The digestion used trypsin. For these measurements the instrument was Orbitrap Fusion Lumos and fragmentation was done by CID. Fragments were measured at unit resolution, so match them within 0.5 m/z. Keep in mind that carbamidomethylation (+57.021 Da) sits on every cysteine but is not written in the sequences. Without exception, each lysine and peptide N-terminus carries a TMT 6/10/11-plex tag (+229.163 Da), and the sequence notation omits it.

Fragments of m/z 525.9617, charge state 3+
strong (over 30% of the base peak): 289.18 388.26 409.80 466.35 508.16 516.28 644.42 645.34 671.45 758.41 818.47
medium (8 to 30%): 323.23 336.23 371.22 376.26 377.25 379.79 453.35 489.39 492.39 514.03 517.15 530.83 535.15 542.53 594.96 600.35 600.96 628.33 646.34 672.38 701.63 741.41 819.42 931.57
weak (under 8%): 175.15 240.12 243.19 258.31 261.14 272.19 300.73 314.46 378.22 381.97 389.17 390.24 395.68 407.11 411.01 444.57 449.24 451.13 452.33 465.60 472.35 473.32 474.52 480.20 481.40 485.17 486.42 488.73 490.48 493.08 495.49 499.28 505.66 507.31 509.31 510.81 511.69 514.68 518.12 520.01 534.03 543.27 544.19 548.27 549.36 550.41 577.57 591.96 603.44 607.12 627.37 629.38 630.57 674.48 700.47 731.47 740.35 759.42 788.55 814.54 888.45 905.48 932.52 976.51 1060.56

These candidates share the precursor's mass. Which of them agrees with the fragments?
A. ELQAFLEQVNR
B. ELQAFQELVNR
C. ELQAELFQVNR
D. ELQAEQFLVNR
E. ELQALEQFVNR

The answer is ELQAFLEQVNR, option A. b and y ions that find a matching peak: 19 for A, 14 for B, 14 for C, 11 for D and 11 for E.

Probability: 0.99
Matched peaks:
- y_1+, 175.15
- y_2-NH3+, 272.19
- y_2+, 289.18
- y_5++, 323.23
- b_4++, 336.23
- y_6++, 379.79
- y_3+, 388.26
- y_3+ isotope, 389.17
- b_5++, 409.80
- y_7++, 453.35
- b_6++, 466.35
- b_2+, 472.35
- y_8++, 488.73
- y_4-NH3+, 499.28
- y_4+, 516.28
- y_4+ isotope, 517.15
- b_7++, 530.83
- b_8++, 594.96
- b_3+, 600.35
- y_5-NH3+, 628.33
- y_5-NH3+ isotope, 629.38
- b_9++, 644.42
- y_5+, 645.34
- y_5+ isotope, 646.34
- b_4+, 671.45
- b_4+ isotope, 672.38
- b_10++, 701.63
- y_6-NH3+, 741.41
- y_6+, 758.41
- y_6+ isotope, 759.42
- b_5+, 818.47
- b_5+ isotope, 819.42
- y_7+, 905.48
- b_6+, 931.57
- b_6+ isotope, 932.52
- y_8+, 976.51
- b_7+, 1060.56